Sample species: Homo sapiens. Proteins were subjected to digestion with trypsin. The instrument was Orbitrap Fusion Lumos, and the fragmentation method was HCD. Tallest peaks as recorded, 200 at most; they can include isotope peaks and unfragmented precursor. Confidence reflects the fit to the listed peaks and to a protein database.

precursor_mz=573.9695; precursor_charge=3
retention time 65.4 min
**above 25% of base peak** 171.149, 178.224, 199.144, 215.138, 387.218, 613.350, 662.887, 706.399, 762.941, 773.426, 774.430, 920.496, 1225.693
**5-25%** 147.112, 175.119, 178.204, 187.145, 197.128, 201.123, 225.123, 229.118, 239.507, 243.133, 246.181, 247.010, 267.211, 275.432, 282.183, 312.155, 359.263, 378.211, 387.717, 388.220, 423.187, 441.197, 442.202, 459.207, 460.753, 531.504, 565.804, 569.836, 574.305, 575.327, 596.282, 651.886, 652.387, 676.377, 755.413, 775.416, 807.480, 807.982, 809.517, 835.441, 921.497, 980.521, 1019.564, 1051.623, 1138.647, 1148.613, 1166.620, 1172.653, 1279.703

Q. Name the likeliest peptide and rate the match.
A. ELDTIEVFPTK[+114.0429]SAR [very high, 99%]

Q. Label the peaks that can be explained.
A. y1 at 175.119, y5 at 676.377, y6 at 773.426, y6++ at 387.218, y7 at 920.496, y7++ at 460.753, y8 at 1019.564, y9 at 1148.613, b2 at 243.133, b4 at 459.207, y6-H2O at 755.413, y6-H2O++ at 378.211, y9-H2O++ at 565.804, b2-H2O at 225.123, b4-H2O at 441.197, a2 at 215.138, y6++ iso1 at 387.717, y6++ iso2 at 388.220, b4-H2O iso1 at 442.202, y6 iso1 at 774.430, y7 iso1 at 921.497

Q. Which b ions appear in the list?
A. b2 and b4.